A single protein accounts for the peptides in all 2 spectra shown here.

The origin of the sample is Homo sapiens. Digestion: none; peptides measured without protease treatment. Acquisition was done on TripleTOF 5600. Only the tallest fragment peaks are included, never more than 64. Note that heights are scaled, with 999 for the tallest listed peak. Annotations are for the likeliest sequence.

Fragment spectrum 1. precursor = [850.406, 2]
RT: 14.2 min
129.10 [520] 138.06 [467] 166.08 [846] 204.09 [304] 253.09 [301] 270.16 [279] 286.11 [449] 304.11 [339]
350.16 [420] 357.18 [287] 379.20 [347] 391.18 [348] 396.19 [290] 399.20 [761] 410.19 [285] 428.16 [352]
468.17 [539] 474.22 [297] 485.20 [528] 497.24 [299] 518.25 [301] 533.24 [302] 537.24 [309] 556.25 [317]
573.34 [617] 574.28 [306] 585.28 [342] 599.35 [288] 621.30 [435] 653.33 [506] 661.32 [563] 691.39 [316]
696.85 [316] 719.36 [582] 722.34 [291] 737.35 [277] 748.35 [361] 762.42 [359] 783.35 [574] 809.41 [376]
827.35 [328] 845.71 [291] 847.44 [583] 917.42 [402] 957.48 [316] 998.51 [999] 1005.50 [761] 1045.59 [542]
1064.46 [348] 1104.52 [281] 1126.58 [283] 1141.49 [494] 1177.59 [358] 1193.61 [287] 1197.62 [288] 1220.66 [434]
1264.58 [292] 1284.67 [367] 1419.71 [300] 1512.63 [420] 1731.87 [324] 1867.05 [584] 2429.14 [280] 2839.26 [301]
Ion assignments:
* 166.08 = y1
* 304.11 = internal SES
* 379.20 = y4
* 485.20 = b5-H2O
* 556.25 = b6-H2O
* 574.28 = b6
* 661.32 = b13^2
* 783.35 = y8
* 917.42 = b9
* 998.51 = y10
* 1064.46 = b10
* 1126.58 = y11
* 1177.59 = b11
* 1197.62 = y12
* 1220.66 = y13-CH4SO
* 1264.58 = b12
* 1284.67 = y13
Putative peptide: AQSESAQSKM[+15.9949]LSGVGGF (0.99)

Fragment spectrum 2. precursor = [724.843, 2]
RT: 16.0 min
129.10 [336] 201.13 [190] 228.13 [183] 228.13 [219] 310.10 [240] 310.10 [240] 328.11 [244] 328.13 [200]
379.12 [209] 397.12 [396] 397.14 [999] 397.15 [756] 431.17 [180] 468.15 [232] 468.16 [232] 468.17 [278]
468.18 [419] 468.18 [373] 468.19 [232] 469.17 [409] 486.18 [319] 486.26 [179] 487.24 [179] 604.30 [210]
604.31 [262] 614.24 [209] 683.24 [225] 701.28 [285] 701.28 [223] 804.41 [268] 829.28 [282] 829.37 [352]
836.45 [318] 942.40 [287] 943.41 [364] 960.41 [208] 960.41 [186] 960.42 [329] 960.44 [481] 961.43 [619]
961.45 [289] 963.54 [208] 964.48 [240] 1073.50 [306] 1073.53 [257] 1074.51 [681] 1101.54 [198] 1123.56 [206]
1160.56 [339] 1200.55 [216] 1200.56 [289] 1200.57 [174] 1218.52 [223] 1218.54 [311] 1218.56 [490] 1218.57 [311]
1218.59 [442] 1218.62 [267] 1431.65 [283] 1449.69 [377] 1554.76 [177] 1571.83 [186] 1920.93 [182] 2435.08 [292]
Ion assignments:
* 310.10 = b3-H2O
* 328.11 = b3
* 397.14 = b4-H2O
* 468.17 = b5-H2O
* 469.17 = b5-NH3
* 486.18 = b5
* 614.24 = b6
* 701.28 = b7
* 829.37 = b8
* 942.40 = b9-H2O
* 943.41 = b9-NH3
* 960.41 = b9
* 1073.50 = b10
* 1160.56 = b11
* 1200.55 = b12-NH3
Putative peptide: [-17.0265]-QSESAQSKMLSGVGG (0.99)

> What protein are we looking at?
HLA class II histocompatibility antigen, DR beta 5 chain (HLA-DRB5, Q30154).

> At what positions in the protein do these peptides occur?
AQSESAQSKMLSGVGGF (219-235), QSESAQSKMLSGVGG (220-234).

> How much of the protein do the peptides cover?
Sequence coverage: 17/266 residues, 6%.